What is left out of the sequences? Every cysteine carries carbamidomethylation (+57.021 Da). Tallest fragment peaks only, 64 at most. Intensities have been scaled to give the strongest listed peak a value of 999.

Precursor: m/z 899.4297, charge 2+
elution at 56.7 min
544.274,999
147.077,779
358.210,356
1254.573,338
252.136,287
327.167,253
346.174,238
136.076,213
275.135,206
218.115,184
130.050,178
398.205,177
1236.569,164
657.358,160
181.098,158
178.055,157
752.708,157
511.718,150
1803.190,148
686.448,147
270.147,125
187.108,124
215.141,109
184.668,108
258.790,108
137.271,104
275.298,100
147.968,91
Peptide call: VPDPPSDSSTGTLPTAGAQ
Reliability: probable
Modified residues: none
Monoisotopic mass: 1796.8428 Da
Precursor mass error: +1.1 ppm
Bonds covered: 6 of 18
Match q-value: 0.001
Neutral mass: 1796.845 Da
Cleavage: one end was not made by the enzyme
Identified fragments:
544.274,999 y6
147.077,779 y1
358.210,356 unknown
1254.573,338 b13
252.136,287 internal-PTA-H2O
327.167,253 internal-PTAG
346.174,238 y4
136.076,213 unknown
275.135,206 y3
218.115,184 y2
130.050,178 y1-NH3
398.205,177 internal-PTAGA
1236.569,164 b13-H2O
657.358,160 y7
181.098,158 unknown
178.055,157 unknown
752.708,157 unknown
511.718,150 unknown
1803.190,148 unknown
686.448,147 unknown
270.147,125 internal-PTA
187.108,124 unknown
215.141,109 internal-TL
184.668,108 unknown
258.790,108 unknown
137.271,104 unknown
275.298,100 unknown
147.968,91 unknown

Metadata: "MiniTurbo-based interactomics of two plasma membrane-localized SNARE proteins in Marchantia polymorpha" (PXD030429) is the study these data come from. Taxon: Marchantia polymorpha. Enzymatic digestion was performed using trypsin. Data were collected with HCD fragmentation on Q Exactive.